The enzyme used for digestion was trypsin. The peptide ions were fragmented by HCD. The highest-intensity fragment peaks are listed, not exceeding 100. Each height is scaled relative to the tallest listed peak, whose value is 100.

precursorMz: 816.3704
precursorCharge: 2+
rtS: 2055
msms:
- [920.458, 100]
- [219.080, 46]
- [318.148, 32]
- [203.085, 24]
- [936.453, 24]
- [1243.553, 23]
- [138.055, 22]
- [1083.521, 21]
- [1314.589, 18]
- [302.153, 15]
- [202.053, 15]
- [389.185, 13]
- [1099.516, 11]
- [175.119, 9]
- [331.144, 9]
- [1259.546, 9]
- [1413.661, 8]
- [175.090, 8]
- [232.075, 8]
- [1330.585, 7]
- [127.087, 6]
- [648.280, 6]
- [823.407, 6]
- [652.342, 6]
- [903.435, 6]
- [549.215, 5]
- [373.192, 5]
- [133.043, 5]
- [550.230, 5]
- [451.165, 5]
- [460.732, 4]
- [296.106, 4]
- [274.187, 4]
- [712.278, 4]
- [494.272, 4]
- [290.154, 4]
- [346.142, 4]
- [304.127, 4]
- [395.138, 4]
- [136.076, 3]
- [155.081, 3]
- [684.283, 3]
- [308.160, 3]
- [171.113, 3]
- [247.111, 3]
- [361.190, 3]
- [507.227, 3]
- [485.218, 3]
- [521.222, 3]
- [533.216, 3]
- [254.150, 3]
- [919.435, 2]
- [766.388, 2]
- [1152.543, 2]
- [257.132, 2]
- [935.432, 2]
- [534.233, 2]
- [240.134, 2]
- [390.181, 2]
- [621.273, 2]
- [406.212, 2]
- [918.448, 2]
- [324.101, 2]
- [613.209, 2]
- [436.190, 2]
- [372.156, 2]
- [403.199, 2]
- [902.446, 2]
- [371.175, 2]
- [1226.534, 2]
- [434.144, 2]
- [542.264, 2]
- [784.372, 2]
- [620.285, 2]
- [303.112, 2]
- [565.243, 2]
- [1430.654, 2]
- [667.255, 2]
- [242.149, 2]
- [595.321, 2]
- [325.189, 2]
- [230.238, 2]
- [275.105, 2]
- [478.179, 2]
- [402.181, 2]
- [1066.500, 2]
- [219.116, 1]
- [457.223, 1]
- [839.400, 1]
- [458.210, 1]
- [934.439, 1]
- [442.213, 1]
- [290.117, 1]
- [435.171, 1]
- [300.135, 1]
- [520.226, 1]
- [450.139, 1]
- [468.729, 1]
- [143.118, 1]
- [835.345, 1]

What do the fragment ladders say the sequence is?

Precursor neutral mass is 1630.726 Da (m/z 816.3704, charge state 2+).

y ions in order from the C-terminus, measured from water plus a proton (19.018):
y1 175.119: +156.101 = R
y2 274.187: +99.068 = V
y4 494.272: +220.085 = a mass that would fit G + Y
y5 595.321: +101.049 = T
y6 652.342: +57.021 = G
y7 766.388: +114.046 = N
y8 823.407: +57.019 = G
y9 920.458: +97.051 = P
y10 1083.521: +163.063 = Y
y11 1243.553: +160.032 = C(+57.02)
y12 1314.589: +71.036 = A
y13 1413.661: +99.072 = V
The whole peptide (MH+) lies 218.07 above the last y ion, matching a mass that would fit A + M(+15.99), or M + S

Here is the b series, read from the N-terminus and starting from a proton (1.007):
b2 219.080: +218.073 = a mass that would fit A + M(+15.99), or M + S
b3 318.148: +99.068 = V
b4 389.185: +71.037 = A
b5 549.215: +160.030 = C(+57.02)
b6 712.278: +163.063 = Y

So far the sequence reads {218.073}VAC[Carbamidomethyl]YPGNGT{220.085}VR, with masses in place of the unread parts.

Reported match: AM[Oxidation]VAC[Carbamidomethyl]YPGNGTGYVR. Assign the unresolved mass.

AM[Oxidation] accounts for the 218.073 gap (calc. 218.073).
GY accounts for the 220.085 gap (calc. 220.085).
Total: 1630.723 Da calculated, 1630.726 Da from the precursor.

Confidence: 99%
Explained peaks: imm C(cam) = 133.043, imm Y = 136.076, int VA-CO = 143.118, b2-CH4SO = 155.081, int VA = 171.113, y1 = 175.119, b2 = 219.080, int M[Oxidation]V-CO = 219.116, int AC[Carbamidomethyl] = 232.075, int M[Oxidation]V = 247.111, b3-CH4SO = 254.150, y2 = 274.187, a3 = 290.154, int C[Carbamidomethyl]Y-CO = 296.106, b3-H2O = 300.135, b3 = 318.148, int C[Carbamidomethyl]Y = 324.101, b4-CH4SO = 325.189, int VAC[Carbamidomethyl] = 331.144, a4 = 361.190, b4-H2O = 371.175, b4 = 389.185, int AC[Carbamidomethyl]Y = 395.138, y8-H2O^2 = 403.199, y9^2 = 460.732, int M[Oxidation]VAC[Carbamidomethyl] = 478.179, b5-CH4SO = 485.218, y4 = 494.272, a5 = 521.222, y10^2 = 542.264, b5 = 549.215, y5 = 595.321, b6-CH4SO = 648.280, y6 = 652.342, a6 = 684.283, b6 = 712.278, y7 = 766.388, parent-CH4SO^2 = 784.372, y8 = 823.407, y9-H2O = 902.446, y9-NH3 = 903.435, y9 = 920.458, y10-NH3 = 1066.500, y10 = 1083.521, y11-NH3 = 1226.534, y11 = 1243.553, y12 = 1314.589, y13 = 1413.661